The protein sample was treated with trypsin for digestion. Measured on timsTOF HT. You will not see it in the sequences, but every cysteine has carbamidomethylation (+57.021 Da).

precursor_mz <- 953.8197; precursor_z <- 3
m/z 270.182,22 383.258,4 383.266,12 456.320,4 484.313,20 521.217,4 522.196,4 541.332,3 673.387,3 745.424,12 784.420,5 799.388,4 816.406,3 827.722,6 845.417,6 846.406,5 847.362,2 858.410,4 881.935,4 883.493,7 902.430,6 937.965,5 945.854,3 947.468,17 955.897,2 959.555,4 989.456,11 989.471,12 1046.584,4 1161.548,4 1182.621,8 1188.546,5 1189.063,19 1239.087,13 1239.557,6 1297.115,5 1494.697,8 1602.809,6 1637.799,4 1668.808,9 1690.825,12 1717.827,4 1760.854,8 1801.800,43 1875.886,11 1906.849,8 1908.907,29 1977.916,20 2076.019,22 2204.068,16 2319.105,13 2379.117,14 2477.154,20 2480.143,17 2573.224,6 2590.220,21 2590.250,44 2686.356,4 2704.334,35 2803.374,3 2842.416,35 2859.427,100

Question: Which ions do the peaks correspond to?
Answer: {"1182.621": "y(10)", "1602.809": "y(14)", "845.417": "y(15)++", "1760.854": "y(16)", "1875.886": "y(17)", "2076.019": "y(19)", "2204.068": "y(20)", "2319.105": "y(21)", "1188.546": "y(22)++", "2477.154": "y(23)", "1239.087": "y(23)++", "2590.250": "y(24)", "270.182": "b(3)", "383.266": "b(4)", "484.313": "b(5)", "541.332": "b(6)", "784.420": "b(8)", "883.493": "b(9)", "1977.916": "b(20)", "2573.224": "y(24)-NH3", "2686.356": "y(25)-NH3", "456.320": "a(5)", "2859.427": "parent"}

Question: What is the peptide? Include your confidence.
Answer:
#1 GVIITGDQVTDASASFDENGRPQVNIR - 99%

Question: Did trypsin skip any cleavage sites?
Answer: None were missed.

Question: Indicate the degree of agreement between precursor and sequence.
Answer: Error in ppm: +7.5 (calculated m/z 953.8126).

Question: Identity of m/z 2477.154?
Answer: The peak at m/z 2477.154 belongs to y(23), i.e. the last 23 residues (TGDQVTDASASFDENGRPQVNIR), charge 1+.